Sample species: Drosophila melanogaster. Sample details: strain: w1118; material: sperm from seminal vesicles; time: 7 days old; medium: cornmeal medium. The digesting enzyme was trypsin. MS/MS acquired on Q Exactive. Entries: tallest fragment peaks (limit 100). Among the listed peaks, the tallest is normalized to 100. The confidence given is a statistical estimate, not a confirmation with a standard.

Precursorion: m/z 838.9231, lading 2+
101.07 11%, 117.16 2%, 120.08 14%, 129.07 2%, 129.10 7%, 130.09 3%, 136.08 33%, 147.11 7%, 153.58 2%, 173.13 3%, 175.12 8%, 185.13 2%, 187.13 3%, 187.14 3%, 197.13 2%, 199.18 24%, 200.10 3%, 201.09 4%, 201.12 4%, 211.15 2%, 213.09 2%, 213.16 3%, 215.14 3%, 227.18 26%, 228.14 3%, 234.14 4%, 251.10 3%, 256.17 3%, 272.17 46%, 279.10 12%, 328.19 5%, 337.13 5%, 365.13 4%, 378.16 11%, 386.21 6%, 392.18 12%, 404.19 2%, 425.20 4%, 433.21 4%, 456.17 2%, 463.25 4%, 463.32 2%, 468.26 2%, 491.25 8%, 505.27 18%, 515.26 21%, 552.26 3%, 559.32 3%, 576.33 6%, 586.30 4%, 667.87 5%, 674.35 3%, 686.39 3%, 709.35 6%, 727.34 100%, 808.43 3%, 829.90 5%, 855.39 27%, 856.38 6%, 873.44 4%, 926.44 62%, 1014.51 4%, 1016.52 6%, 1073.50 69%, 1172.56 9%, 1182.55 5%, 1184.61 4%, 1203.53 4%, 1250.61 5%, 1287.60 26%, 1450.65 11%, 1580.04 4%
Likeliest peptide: LLYDVFAQPDENPR
Chance of being right: 90%
Other contenders: none found
Chemical formula: C76H113N19O24; Precursor mass error: +6.6 ppm; Bonds covered: 11 of 13; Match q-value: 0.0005; Order taken from the database: P9-D10
Ions assigned:
mz,ion
727.34,y6
1073.50,y9
926.44,y8
272.17,y2
136.08,Y immonium
855.39,y7
227.18,b2
1287.60,y11
199.18,a2
515.26,y4
505.27,b4
120.08,F immonium
392.18,int LYD
279.10,int YD
101.07,Q immonium
1450.65,y12
378.16,int YDV
1172.56,y10
175.12,y1
491.25,int LYDV
386.21,y3
829.90,precursor-H2O(2+)
433.21,int DVFA
251.10,int YD-CO
200.10,int AQ
456.17,int PDEN
213.09,int PD